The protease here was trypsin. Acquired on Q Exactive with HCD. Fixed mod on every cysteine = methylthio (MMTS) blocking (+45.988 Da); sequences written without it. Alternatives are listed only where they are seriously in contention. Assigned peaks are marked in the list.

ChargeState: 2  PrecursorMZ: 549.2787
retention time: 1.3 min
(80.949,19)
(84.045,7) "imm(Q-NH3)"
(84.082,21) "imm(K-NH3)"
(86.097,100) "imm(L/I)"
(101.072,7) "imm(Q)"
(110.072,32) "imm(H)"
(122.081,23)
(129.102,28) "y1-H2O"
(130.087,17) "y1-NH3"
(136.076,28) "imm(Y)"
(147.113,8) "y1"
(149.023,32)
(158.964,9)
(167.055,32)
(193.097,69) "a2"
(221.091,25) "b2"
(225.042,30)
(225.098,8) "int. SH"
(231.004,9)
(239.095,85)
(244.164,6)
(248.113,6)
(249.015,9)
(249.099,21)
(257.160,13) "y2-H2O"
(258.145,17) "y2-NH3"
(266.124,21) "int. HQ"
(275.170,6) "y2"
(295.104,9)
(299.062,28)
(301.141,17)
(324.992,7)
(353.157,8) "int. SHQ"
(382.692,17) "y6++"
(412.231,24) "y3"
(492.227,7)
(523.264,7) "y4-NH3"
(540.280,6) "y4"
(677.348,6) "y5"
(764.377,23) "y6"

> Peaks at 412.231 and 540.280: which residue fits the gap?
Gap 128.049: glutamine (Q), residue mass 128.059.

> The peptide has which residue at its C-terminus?
K, that is, lysine.

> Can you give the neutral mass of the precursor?
1096.543 Da, i.e. (m/z − 1.00728) × 2.

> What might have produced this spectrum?
GYISHQHQK (prob. 99%)

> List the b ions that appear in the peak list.
b2.

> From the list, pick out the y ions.
y1, y2, y3, y4, y5 and y6.